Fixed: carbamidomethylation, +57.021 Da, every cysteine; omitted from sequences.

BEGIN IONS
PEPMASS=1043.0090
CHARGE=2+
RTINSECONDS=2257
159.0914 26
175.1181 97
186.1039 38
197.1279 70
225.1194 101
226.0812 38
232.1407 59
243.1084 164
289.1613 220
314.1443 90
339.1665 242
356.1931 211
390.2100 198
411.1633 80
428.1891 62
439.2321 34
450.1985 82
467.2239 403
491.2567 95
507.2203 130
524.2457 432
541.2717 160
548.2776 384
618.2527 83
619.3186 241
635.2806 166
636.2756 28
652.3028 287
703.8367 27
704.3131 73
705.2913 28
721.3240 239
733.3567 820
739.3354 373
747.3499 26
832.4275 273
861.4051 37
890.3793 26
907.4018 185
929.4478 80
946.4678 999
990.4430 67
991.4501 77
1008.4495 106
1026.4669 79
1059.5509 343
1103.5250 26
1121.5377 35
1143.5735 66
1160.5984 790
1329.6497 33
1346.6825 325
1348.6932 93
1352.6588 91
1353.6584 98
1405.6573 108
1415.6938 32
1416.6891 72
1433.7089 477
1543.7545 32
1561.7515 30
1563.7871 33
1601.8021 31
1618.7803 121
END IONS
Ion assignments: 159.0914 is imm W, 175.1181 is y1, 197.1279 is a2, 232.1407 is y2, 243.1084 is int(NQ), 289.1613 is y3, 314.1443 is int(QGQ), 339.1665 is b3, 356.1931 is int(LNQ), 390.2100 is y4, 428.1891 is int(NQGQ), 439.2321 is a4, 450.1985 is b4-NH3, 467.2239 is b4, 491.2567 is y5, 507.2203 is b5-NH3, 524.2457 is b5, 548.2776 is y6, 619.3186 is y7, 635.2806 is b6-NH3, 652.3028 is b6, 721.3240 is b7-H2O, 733.3567 is y8, 739.3354 is b7, 832.4275 is y9, 907.4018 is b8-H2O, 929.4478 is y10-NH3, 946.4678 is y10, 1008.4495 is b9-H2O, 1026.4669 is b9, 1059.5509 is y11, 1121.5377 is b10-H2O, 1143.5735 is y12-NH3, 1160.5984 is y12, 1329.6497 is y13-NH3, 1346.6825 is y13, 1352.6588 is b12, 1353.6584 is b12+i, 1415.6938 is y14-H2O, 1416.6891 is y14-NH3, 1433.7089 is y14, 1543.7545 is y15-H2O, 1618.7803 is y16
Putative peptide: [Gln->pyro-Glu]-QLNQGQSWTINVNAGTTGGR [99%]
Modifications: cyclisation to pyroglutamate on the N-terminus
Chemical formula: C87H137N29O31
Theoretical neutral mass: 2084.0035 Da
Bond coverage: 17 of 19
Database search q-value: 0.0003
Measured neutral mass: 2084.003 Da

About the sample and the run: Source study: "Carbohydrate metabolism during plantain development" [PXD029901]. Biological source: Musa AAB Group. Sample conditions: material: fruit pulp; extract: phenol extraction, ammonium acetate precipitation, tryptic digest. Proteolysis was carried out with trypsin. The mass spectrometer used for acquisition was Q Exactive.